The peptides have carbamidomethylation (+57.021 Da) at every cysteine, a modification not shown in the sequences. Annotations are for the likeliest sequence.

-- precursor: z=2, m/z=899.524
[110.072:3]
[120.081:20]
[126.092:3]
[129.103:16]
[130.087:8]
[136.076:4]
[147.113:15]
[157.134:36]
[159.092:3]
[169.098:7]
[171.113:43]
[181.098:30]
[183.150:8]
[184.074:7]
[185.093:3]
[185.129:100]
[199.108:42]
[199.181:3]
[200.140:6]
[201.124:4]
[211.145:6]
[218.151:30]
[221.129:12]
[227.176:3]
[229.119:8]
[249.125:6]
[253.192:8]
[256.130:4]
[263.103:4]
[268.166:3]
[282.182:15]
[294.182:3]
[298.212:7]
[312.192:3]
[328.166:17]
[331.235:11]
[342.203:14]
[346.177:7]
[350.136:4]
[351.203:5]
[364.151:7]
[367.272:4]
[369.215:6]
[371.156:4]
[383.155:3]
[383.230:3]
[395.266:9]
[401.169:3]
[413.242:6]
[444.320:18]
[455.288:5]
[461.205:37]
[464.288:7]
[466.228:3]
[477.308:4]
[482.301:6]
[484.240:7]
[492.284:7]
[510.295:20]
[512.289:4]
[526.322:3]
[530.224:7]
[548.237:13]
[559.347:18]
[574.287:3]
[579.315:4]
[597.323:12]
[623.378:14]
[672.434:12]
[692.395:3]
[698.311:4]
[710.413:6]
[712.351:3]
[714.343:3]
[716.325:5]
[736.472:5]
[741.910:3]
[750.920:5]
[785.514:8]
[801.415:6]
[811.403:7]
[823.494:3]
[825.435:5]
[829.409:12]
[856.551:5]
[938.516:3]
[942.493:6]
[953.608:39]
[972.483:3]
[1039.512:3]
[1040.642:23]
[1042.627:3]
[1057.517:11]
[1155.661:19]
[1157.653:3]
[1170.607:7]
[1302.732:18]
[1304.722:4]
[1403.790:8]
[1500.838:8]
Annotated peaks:
147.113	y1
218.151	y2
331.235	y3
444.320	y4
559.347	y5
672.434	y6
785.514	y7
856.551	y8
953.608	y9
477.308	y9^2
1040.642	y10
1155.661	y11
1302.732	y12
1403.790	y13
1500.838	y14
750.920	y14^2
185.129	b2
298.212	b3
395.266	b4
942.493	b9
129.103	y1-H2O
130.087	y1-NH3
200.140	y2-H2O
201.124	y2-NH3
741.910	y14-H2O^2
157.134	a2
367.272	a4
169.098	internal-PA
171.113	internal-PT-CO
181.098	internal-PT-H2O
183.150	internal-LP-CO
185.093	internal-SP
199.108	internal-PT
199.181	internal-LI-CO
211.145	internal-LP
221.129	internal-TF-CO
227.176	internal-LI
229.119	internal-ID
249.125	internal-TF
256.130	internal-SPA
263.103	internal-FD
282.182	internal-ALP
294.182	internal-LPT-H2O
312.192	internal-LPT
328.166	internal-PTF-H2O
342.203	internal-LID
346.177	internal-PTF
350.136	internal-FDS
364.151	internal-TFD
369.215	internal-SPAL
371.156	internal-DSPA
383.230	internal-ALPT
413.242	internal-ALID
455.288	internal-LIDL
461.205	internal-PTFD
510.295	internal-PALID
548.237	internal-PTFDS
623.378	internal-PALIDL
120.081	immonium F
Possible sequences:
1. IALPTFDSPALIDLIAK (prob. 99%)
Modifications: none
Chemical formula: C85H140N18O24
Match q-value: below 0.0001
Taxon: Neurospora crassa
Measured neutral mass: 1797.033 Da
Stretches of unproven order: I1-A2

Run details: Taxon: Neurospora crassa. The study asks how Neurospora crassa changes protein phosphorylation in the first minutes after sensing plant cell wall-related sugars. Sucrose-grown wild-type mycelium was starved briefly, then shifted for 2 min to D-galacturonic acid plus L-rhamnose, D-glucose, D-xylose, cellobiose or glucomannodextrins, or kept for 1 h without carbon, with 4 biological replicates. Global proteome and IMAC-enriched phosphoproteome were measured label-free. Recorded for this sample: strain: FGSC 2489; genotype: wild type; medium: Vogel's salts, pre-grown on 2% sucrose; treatment: D-xylose; dose: 2 mM; time: 2 minute. Peptides were generated by digestion with trypsin. Analysis was carried out on Q Exactive.